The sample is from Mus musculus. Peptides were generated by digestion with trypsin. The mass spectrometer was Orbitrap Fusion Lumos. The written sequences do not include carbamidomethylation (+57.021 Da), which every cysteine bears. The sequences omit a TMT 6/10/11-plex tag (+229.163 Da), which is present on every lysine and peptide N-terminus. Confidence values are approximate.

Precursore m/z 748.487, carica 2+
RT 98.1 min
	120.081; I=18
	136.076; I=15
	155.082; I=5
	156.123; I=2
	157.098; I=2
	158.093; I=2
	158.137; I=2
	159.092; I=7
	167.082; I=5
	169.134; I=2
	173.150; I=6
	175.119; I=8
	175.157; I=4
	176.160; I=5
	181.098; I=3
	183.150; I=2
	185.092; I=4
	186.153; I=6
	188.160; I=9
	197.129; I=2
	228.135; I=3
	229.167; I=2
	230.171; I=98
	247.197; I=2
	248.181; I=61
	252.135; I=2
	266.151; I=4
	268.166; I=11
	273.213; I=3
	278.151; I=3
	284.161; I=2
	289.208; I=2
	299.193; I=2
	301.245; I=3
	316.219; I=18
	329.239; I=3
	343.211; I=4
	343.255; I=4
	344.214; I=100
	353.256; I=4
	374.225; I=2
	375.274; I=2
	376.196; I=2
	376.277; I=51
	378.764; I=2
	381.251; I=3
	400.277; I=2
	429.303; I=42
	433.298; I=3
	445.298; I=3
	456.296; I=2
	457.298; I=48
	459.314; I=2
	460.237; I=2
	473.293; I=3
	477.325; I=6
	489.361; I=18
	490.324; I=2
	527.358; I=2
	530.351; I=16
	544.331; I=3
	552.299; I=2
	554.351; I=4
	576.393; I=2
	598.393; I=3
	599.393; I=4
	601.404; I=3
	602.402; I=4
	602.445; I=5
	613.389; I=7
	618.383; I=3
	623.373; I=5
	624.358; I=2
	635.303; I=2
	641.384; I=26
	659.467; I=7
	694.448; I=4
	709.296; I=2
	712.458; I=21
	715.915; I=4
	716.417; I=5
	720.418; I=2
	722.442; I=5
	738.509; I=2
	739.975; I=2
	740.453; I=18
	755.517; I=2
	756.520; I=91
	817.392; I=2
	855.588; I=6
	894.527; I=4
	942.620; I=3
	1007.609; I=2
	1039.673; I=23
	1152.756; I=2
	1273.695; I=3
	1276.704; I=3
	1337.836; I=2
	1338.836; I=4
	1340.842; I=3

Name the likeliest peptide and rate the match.
NLPSVPGLLK, confident

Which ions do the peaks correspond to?
m/z 344.21: b1
m/z 230.17: cleaved tag
m/z 756.52: y5
m/z 376.28: y1
m/z 457.30: b2
m/z 429.30: a2
m/z 641.38: b4
m/z 1039.67: y8
m/z 712.46: a5
m/z 489.36: y2
m/z 316.22: a1
m/z 740.45: b5
m/z 268.17: int PGL
m/z 613.39: a4
m/z 659.47: y4
m/z 855.59: y6
m/z 602.45: y3
m/z 623.37: b4-H2O
m/z 155.08: int PG
m/z 722.44: b5-H2O
m/z 167.08: int PS-H2O
m/z 894.53: b7
m/z 185.09: int PS
m/z 554.35: b3
m/z 266.15: int PSV-H2O
m/z 381.25: int PGLL
m/z 942.62: y7
m/z 284.16: int PSV
m/z 739.98: p-NH3++
m/z 157.10: int PS-CO
m/z 169.13: int VP-CO
m/z 1152.76: y9
m/z 197.13: int VP
m/z 1007.61: b8
m/z 378.76: y5++
m/z 624.36: b4-NH3

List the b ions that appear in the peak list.
b1, b2, b3, b4, b5, b7 and b8.